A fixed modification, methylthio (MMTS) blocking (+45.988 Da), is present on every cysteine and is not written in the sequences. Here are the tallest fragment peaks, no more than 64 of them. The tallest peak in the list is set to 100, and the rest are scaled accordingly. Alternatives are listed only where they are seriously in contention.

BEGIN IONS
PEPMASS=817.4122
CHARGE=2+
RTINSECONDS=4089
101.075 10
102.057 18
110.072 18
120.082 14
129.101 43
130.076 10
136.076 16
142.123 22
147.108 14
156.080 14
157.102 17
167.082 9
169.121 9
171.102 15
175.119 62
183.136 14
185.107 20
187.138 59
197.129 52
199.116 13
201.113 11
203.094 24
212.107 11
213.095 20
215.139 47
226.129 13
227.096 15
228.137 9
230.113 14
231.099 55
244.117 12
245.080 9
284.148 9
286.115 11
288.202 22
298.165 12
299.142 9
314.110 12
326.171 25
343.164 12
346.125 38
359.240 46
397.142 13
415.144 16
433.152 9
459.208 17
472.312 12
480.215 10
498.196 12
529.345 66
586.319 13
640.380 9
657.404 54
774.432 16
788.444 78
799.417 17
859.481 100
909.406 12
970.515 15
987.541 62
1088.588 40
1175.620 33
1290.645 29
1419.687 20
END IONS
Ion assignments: 175.119 (y1 +R), 288.202 (y2 +I), 359.240 (y3 +A), 529.345 (y5 +GL), 657.404 (y6 +Q), 788.444 (y7 +M), 859.481 (y8 +A), 987.541 (y9 +Q), 1088.588 (y10 +T), 1175.620 (y11 +S), 1290.645 (y12 +D), 1419.687 (y13 +E), 215.139 (b2 +IT), 459.208 (b4 +ED), 640.380 (y6-NH3), 970.515 (y9-NH3), 197.129 (b2-H2O), 326.171 (b3-H2O), 230.113 (internal TQ), 231.099 (internal TE), 346.125 (internal TED)
Plausible peptides:
  ITEDSTQAMQGLAIR	99%
Mods: none
Elemental formula: C67H116N20O25S
Monoisotopic mass: 1632.8141 Da
Mass error: -2.6 ppm
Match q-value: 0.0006

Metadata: The origin of the sample is Solanum tuberosum. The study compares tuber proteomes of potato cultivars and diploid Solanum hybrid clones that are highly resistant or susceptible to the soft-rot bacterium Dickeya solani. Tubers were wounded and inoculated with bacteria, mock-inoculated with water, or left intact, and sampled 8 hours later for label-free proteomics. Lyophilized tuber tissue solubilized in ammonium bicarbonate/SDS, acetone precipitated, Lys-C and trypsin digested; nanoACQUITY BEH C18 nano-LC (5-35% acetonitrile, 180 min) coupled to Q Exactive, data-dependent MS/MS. Recorded for this sample: material: tuber tissue. Digestion of the proteins employed trypsin. The mass spectrometer used for acquisition was Q Exactive.